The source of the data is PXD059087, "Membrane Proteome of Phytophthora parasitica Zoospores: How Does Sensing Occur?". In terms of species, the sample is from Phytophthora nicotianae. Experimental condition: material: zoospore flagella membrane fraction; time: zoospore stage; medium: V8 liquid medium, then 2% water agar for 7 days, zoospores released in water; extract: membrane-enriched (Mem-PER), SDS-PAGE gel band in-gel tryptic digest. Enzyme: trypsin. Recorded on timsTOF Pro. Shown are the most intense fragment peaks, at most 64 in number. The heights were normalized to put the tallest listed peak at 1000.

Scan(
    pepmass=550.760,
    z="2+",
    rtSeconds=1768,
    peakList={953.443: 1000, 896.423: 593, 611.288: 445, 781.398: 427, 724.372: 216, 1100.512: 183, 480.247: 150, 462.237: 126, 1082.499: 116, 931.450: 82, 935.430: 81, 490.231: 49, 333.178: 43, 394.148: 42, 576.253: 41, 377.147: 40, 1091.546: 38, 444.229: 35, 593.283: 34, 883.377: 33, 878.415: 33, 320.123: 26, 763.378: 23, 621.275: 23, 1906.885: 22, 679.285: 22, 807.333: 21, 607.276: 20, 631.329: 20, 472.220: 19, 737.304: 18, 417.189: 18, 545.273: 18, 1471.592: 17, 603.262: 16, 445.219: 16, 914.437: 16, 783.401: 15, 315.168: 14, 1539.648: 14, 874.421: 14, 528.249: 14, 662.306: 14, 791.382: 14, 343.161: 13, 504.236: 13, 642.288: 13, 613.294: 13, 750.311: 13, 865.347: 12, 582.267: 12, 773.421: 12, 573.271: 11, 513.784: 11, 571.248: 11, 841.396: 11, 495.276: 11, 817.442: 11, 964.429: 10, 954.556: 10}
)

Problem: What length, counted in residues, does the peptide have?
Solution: Length: 10 residues.

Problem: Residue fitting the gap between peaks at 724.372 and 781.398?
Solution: They sit 57.026 apart, and that matches glycine (G) (residue mass 57.021).

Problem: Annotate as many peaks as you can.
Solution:
333.178  y3
480.247  y4
611.288  y5
724.372  y6
781.398  y7
896.423  y8
953.443  y9
320.123  b3
377.147  b4
490.231  b5
621.275  b6
883.377  b8
315.168  y3-H2O
462.237  y4-H2O
593.283  y5-H2O
763.378  y7-H2O
878.415  y8-H2O
935.430  y9-H2O
472.220  b5-H2O
603.262  b6-H2O
1100.512  parent
343.161  int. GDGL

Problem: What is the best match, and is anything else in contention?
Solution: FGDGLMFDAK
Probability correct: 99%

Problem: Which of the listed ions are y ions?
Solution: y3, y4, y5, y6, y7, y8 and y9.

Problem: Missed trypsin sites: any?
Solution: None present.

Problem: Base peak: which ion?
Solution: Ion y9 is the peak at m/z 953.443: the last 9 residues (GDGLMFDAK), charge 1+.

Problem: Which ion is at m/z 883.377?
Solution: m/z 883.377 = b8; the first 8 residues (FGDGLMFD), charge 1+.